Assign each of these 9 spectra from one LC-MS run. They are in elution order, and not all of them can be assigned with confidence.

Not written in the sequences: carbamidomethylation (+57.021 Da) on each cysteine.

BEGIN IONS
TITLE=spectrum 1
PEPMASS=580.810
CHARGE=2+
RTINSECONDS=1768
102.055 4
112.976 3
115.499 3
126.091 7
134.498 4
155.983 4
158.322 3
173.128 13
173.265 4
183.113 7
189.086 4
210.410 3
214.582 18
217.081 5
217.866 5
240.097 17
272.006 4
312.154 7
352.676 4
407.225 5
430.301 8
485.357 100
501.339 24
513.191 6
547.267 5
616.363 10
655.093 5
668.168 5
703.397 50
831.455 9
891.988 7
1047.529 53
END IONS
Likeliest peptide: ISEQSDAK[Acetyl]LK
Posterior probability: 65%
Other contenders: ISEQSDAKLK[Acetyl] - 30%
Localization is not certain.
Protein match: ATP synthase F(1) complex subunit alpha, mitochondrial (Atp5f1a, Q03265)
Ions assigned (best match):
| m/z | ion |
|---|---|
| 102.06 | E immonium |
| 126.09 | K(ac)-NH3 immonium |
| 173.13 | a2 |
| 183.11 | b2-H2O |
| 189.09 | int(SE-CO) |
| 217.08 | int(SE) |
| 312.15 | b3-H2O |
| 407.23 | y7-H2O++ |
| 430.30 | y3 |
| 501.34 | y4 |
| 616.36 | y5 |
| 703.40 | y6 |
| 831.46 | y7 |
| 1047.53 | y9 |

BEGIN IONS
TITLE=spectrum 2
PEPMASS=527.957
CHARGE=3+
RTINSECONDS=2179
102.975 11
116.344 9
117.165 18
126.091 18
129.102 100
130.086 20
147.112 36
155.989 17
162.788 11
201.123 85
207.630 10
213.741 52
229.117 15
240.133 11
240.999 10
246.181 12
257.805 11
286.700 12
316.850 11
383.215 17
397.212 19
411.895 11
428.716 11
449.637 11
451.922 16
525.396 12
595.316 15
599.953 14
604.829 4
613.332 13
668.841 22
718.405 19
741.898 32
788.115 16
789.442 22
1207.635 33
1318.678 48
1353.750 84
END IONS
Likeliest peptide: VEKEK[Acetyl]HATENKVK
Posterior probability: 98%
Backbone bonds with an ion: 7 of 12 | Residues the ladder does not order: E4-H6, T8-K11
Ions assigned:
| m/z | ion |
|---|---|
| 126.09 | K(ac)-NH3 immonium |
| 129.10 | y1-H2O |
| 130.09 | y1-NH3 |
| 147.11 | y1 |
| 201.12 | a2 |
| 229.12 | b2 |
| 246.18 | y2 |
| 397.21 | b6++ |
| 451.92 | y11+++ |
| 613.33 | y10++ |
| 668.84 | b11++ |
| 718.41 | y6 |
| 741.90 | y12++ |
| 789.44 | y7 |
| 1207.64 | y10-H2O |
| 1318.68 | b11-H2O |
| 1353.75 | y11 |

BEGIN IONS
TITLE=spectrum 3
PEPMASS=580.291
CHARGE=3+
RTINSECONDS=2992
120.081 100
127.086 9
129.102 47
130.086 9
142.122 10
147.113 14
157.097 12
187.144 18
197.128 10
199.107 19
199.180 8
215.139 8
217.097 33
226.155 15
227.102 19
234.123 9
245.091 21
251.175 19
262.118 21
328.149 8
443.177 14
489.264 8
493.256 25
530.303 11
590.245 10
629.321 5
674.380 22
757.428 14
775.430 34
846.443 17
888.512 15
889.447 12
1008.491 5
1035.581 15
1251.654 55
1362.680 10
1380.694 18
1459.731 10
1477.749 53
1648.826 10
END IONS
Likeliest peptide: FNPETDFLTGKDGK[Acetyl]K
Posterior probability: 95%
Backbone bonds with an ion: 9 of 14 | Protein match: Aconitate hydratase, mitochondrial (Aco2, Q99KI0) | Residues the ladder does not order: F1-N2, T5-D6, G10-K11, D12-K14
Ions assigned:
| m/z | ion |
|---|---|
| 120.08 | F immonium |
| 129.10 | y1-H2O |
| 130.09 | y1-NH3 |
| 147.11 | y1 |
| 187.14 | int(LT-CO) |
| 197.13 | int(LT-H2O) |
| 199.11 | int(PE-CO) |
| 215.14 | int(LT) |
| 227.10 | int(PE) |
| 234.12 | a2 |
| 245.09 | b2-NH3 |
| 262.12 | b2 |
| 328.15 | int(PET) |
| 443.18 | int(PETD) |
| 489.26 | y4 |
| 493.26 | y13+++ |
| 590.25 | int(PETDF) |
| 674.38 | y6 |
| 775.43 | y7 |
| 888.51 | y8 |
| 1035.58 | y9 |
| 1251.65 | y11 |
| 1362.68 | y12-H2O |
| 1380.69 | y12 |
| 1459.73 | y13-H2O |
| 1477.75 | y13 |

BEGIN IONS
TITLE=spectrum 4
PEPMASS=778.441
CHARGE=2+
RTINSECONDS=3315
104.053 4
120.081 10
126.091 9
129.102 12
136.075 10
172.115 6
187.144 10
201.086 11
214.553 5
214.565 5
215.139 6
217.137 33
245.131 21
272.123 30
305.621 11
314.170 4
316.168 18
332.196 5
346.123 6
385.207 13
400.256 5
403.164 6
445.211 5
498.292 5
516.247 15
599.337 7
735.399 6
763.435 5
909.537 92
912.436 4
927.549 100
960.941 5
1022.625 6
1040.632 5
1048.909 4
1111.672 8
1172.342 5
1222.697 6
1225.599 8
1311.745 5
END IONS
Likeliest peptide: MIAEAIPELK[Acetyl]ASIK
Posterior probability: 85%
Backbone bonds with an ion: 5 of 13 | Protein match: Malate dehydrogenase, mitochondrial (Mdh2, P08249) | Residues the ladder does not order: M1-I2, P7-K14
Ions assigned:
| m/z | ion |
|---|---|
| 104.05 | M immonium |
| 126.09 | K(ac)-NH3 immonium |
| 129.10 | y1-H2O |
| 201.09 | int(AE) |
| 217.14 | a2 |
| 245.13 | b2 |
| 272.12 | int(AEA) |
| 314.17 | int(IAE) |
| 316.17 | b3 |
| 385.21 | int(IAEA) |
| 400.26 | y4-H2O |
| 445.21 | b4 |
| 516.25 | b5 |
| 909.54 | y8-H2O |
| 927.55 | y8 |
| 1022.63 | y9-H2O |
| 1040.63 | y9 |
| 1111.67 | y10 |
| 1222.70 | y11-H2O |
| 1311.75 | y12 |

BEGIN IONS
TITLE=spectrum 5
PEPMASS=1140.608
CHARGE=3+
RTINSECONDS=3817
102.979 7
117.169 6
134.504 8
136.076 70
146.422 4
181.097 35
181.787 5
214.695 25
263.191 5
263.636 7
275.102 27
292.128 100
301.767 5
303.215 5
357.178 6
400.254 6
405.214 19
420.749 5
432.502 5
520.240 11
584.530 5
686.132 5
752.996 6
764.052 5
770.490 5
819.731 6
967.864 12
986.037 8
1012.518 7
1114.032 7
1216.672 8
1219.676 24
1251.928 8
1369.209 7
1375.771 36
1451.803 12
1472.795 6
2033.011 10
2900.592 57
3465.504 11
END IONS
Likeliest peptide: YQLDPTASISAK[Acetyl]VNNSSLIGVGYTQTLRPGVK
Posterior probability: 60%
Ions assigned:
| m/z | ion |
|---|---|
| 136.08 | Y immonium |
| 275.10 | b2-NH3 |
| 292.13 | b2 |
| 357.18 | int(QLD) |
| 400.25 | y4 |
| 405.21 | b3 |
| 520.24 | b4 |
| 770.49 | y7 |
| 1219.68 | y11 |
| 1375.77 | y13 |
| 2900.59 | y28 |

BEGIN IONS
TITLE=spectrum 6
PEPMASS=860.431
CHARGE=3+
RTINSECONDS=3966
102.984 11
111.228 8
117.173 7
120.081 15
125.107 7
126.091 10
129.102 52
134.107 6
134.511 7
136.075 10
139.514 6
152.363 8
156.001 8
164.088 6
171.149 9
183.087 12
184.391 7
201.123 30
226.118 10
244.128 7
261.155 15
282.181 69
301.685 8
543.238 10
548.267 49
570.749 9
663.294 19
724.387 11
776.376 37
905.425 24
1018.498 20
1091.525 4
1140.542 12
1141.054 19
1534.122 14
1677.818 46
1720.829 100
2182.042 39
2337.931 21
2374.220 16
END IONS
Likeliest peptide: LSVVDQEK[Acetyl]VDKFMIELDGTENK
Posterior probability: 60%
Other contenders: LSVVDQEKVDK[Acetyl]FMIELDGTENK - 25%
Localization is not certain.
Protein match: Beta-enolase (Eno3, P21550)
Ions assigned (best match):
| m/z | ion |
|---|---|
| 120.08 | F immonium |
| 126.09 | K(ac)-NH3 immonium |
| 129.10 | y1-H2O |
| 201.12 | b2 |
| 244.13 | y2-NH3 |
| 261.16 | y2 |
| 282.18 | b3-H2O |
| 543.24 | int(DQEK[Acetyl]) |
| 548.27 | y5 |
| 663.29 | y6 |
| 776.38 | y7 |
| 905.43 | y8 |
| 1018.50 | y9 |

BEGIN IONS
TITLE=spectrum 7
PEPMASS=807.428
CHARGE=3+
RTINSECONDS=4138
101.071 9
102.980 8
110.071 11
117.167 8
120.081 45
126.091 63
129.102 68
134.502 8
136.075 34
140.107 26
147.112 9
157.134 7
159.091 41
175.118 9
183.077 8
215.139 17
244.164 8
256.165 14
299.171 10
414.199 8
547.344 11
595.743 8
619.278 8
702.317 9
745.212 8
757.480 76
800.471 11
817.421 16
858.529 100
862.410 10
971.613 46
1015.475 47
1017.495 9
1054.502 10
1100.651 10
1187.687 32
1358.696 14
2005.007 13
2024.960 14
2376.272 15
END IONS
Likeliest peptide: SKEAWDAGK[Acetyl]FASEITPITISVK
Posterior probability: 85%
Backbone bonds with an ion: 8 of 21 | Protein match: Acetyl-CoA acetyltransferase, mitochondrial (Acat1, Q8QZT1) | Residues the ladder does not order: S1-K9, F10-A11, P16-I17, T18-V21
Ions assigned:
| m/z | ion |
|---|---|
| 120.08 | F immonium |
| 126.09 | K(ac)-NH3 immonium |
| 129.10 | y1-H2O |
| 147.11 | y1 |
| 159.09 | W immonium |
| 215.14 | y4-NH3++ |
| 299.17 | int(AGK[Acetyl]) |
| 414.20 | int(DAGK[Acetyl]) |
| 547.34 | y5 |
| 757.48 | y7 |
| 858.53 | y8 |
| 971.61 | y9 |
| 1015.48 | b9 |
| 1100.65 | y10 |
| 1187.69 | y11 |

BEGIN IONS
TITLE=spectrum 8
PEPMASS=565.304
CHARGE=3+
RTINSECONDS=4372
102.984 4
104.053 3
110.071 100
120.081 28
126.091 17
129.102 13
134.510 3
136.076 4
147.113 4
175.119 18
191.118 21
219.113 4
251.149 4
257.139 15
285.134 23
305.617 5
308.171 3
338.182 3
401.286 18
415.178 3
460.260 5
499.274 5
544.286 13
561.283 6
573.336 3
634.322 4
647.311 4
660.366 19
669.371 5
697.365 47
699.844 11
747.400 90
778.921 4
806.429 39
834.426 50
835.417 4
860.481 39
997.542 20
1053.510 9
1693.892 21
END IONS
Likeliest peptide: HFELK[Acetyl]HLSSGDLLR
Posterior probability: 99%
Backbone bonds with an ion: 9 of 13 | Protein match: GTP:AMP phosphotransferase AK3, mitochondrial (Ak3, Q9WTP7) | Residues the ladder does not order: E3-K5, G10-D11
Ions assigned:
| m/z | ion |
|---|---|
| 110.07 | H immonium |
| 120.08 | F immonium |
| 126.09 | K(ac)-NH3 immonium |
| 175.12 | y1 |
| 251.15 | int(HL) |
| 257.14 | a2 |
| 285.13 | b2 |
| 308.17 | int(K[Acetyl]H) |
| 338.18 | int(HLS) |
| 401.29 | y3 |
| 499.27 | y9++ |
| 561.28 | b9++ |
| 573.34 | y5 |
| 647.31 | b11++ |
| 660.37 | y6 |
| 669.37 | a5 |
| 697.37 | b5 |
| 747.40 | y7 |
| 778.92 | y13++ |
| 806.43 | a6 |
| 834.43 | b6 |
| 860.48 | y8 |
| 997.54 | y9 |
| 1693.89 | p |

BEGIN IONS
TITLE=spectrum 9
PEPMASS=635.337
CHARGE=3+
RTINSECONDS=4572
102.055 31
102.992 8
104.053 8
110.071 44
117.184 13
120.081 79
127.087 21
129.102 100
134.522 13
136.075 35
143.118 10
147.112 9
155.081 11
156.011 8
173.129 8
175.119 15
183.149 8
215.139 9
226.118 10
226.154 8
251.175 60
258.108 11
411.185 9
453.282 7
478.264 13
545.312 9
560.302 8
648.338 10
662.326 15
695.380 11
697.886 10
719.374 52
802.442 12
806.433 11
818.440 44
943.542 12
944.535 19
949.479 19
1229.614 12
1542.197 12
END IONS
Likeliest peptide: RKELEEK[Acetyl]MVALMQEK
Posterior probability: 85%
Backbone bonds with an ion: 6 of 14 | Residues the ladder does not order: R1-E6, L11-E14
Ions assigned:
| m/z | ion |
|---|---|
| 102.06 | E immonium |
| 104.05 | M immonium |
| 129.10 | y1-H2O |
| 143.12 | K(ac) immonium |
| 147.11 | y1 |
| 478.26 | b7++ |
| 560.30 | y9++ |
| 648.34 | y5 |
| 719.37 | y6 |
| 818.44 | y7 |
| 949.48 | y8 |

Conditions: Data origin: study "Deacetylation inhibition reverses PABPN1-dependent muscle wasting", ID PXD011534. The sample derives from Mus musculus. Sample details: genotype: PABPN1 knockdown (shRNA); extract: acetyl-lysine peptide enrichment. Protease: trypsin. Source instrument: Q Exactive.